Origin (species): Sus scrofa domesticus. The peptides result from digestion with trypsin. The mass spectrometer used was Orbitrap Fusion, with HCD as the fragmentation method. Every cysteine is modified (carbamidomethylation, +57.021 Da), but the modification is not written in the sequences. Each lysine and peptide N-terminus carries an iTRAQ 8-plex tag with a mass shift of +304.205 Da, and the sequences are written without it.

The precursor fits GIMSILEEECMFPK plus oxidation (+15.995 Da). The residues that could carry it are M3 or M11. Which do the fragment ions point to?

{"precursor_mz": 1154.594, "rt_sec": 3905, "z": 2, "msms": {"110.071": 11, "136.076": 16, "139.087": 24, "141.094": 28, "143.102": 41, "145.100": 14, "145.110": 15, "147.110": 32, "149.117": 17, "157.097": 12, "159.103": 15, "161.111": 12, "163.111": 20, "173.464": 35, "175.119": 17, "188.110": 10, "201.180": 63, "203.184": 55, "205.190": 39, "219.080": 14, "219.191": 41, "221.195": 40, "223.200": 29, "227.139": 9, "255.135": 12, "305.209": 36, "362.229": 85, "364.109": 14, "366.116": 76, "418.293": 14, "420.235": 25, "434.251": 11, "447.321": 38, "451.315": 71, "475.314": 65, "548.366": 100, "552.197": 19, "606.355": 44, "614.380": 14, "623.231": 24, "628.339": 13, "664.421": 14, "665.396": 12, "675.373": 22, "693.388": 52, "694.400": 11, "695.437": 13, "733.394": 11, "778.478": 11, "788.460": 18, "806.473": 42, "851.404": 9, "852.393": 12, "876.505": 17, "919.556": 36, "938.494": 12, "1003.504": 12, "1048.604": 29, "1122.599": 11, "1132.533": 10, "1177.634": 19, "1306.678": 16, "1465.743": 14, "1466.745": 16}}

The modification is placed on M11, which gives GIMSILEEECM[Oxidation]FPK. Putting the modification on M11 matches b3 at 606.355, b4 at 693.388 and b5 at 806.473; putting it on M3 does not.

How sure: 0.99
Annotated peaks: 451.315 y1, 548.366 y2, 695.437 y3, 362.229 b1, 475.314 b2, 606.355 b3, 693.388 b4, 806.473 b5, 919.556 b6, 1048.604 b7, 1177.634 b8, 1306.678 b9, 675.373 b4-H2O, 788.460 b5-H2O, 447.321 a2, 665.396 a4, 778.478 a5, 305.209 whole tag